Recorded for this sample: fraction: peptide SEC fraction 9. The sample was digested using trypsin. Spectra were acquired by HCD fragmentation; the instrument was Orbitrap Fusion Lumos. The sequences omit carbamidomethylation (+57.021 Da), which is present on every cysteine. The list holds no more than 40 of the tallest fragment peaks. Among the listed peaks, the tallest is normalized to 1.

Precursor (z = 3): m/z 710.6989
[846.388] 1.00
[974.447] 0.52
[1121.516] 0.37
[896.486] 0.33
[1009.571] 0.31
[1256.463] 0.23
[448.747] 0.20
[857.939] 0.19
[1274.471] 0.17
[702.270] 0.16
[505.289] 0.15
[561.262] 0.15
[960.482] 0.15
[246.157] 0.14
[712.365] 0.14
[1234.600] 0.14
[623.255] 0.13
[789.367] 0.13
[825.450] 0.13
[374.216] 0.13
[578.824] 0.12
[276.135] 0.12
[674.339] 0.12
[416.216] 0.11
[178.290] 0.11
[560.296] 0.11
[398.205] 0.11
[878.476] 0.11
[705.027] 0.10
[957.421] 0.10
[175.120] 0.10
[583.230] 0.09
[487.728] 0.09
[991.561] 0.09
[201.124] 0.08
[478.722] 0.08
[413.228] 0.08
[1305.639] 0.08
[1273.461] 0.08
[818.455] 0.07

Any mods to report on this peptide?
No.

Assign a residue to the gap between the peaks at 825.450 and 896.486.
Gap of 71.036 observed, consistent with residue mass 71.037 for alanine (A).

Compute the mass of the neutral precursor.
By the relation M = (m/z − 1.00728) × 3, M is 2129.075 Da.

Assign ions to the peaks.
  175.12 y1
  201.12 b2
  246.16 y2
  276.14 int(FQ)
  374.22 y3
  398.21 b5-H2O
  416.22 b5
  478.72 y8-H2O 2+
  487.73 y8 2+
  560.30 y4
  561.26 y9 2+
  674.34 y5
  705.03 prec-NH3 3+
  712.37 b9
  789.37 y6
  825.45 b10
  846.39 y7
  857.94 y16 2+
  878.48 b11-H2O
  896.49 b11
  957.42 y8-NH3
  974.45 y8
  991.56 b12-H2O
  1009.57 b12
  1121.52 y9
  1234.60 y10
  1305.64 y11

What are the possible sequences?
1) LSAGSPGAALALFQGDNWQAR	0.99

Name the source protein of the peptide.
DNA polymerase III subunit delta' (holB, P28631), residues 193 to 213.

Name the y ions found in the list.
y1, y2, y3, y4, y5, y6, y7, y8, y9, y10, y11 and y16.

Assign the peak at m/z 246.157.
It is y2 at m/z 246.157: the last 2 residues (AR), charge 1+.

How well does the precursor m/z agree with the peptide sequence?
The theoretical m/z is 710.6957, which gives an error of +4.4 ppm.